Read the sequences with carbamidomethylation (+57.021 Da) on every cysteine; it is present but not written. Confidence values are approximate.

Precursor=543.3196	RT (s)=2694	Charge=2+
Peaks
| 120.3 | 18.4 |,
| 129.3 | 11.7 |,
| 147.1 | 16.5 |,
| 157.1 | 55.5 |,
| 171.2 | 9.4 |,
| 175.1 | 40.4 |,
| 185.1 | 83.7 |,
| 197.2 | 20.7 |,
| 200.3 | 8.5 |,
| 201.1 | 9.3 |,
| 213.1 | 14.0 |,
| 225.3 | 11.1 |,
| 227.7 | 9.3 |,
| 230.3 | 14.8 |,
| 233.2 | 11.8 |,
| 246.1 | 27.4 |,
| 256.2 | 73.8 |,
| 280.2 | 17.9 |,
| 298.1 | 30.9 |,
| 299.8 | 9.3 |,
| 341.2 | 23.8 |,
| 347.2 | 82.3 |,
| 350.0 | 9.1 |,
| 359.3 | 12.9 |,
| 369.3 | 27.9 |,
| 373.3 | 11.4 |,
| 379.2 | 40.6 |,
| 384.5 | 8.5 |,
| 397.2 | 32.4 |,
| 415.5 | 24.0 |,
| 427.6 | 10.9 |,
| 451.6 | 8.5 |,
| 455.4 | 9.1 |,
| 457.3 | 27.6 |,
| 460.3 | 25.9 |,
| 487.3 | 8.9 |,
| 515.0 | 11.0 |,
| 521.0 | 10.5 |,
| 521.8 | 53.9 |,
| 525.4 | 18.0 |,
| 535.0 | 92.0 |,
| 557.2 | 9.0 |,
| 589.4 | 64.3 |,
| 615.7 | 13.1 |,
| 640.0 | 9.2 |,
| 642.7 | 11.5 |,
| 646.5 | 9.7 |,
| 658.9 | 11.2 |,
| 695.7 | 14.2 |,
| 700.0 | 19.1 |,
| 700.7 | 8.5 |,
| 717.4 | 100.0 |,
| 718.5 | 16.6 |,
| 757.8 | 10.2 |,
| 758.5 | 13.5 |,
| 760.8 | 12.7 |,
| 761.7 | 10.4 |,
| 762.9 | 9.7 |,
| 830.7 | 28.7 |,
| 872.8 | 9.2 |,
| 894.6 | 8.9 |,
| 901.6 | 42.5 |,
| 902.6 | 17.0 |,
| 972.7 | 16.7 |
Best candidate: LAALQETIAR
Chance of being right: 0.99
Formula: C47H84N14O15
Theoretical neutral mass: 1084.6241 Da
Explained intensity: 40%
Bond coverage: 9 of 9
Observed mass: 1084.625 Da
Assigned peaks: 717.4 y6, 185.1 b2, 256.2 b3, 589.4 y5, 157.1 a2 or y1-H2O, 901.6 y8, 175.1 y1, 369.3 b4, 246.1 y2, 460.3 y4, 902.6 y8 iso1, 972.7 y9, 718.5 y6 iso1, 359.3 y3

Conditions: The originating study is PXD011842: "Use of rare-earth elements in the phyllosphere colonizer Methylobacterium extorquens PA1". Organism of origin: Methylorubrum extorquens PA1. Sample conditions: strain: PA1; material: bacterial cells. Enzyme: trypsin. Instrument = Orbitrap Fusion; fragmentation = HCD. Low-resolution MS/MS; allow 0.5 m/z on fragment masses.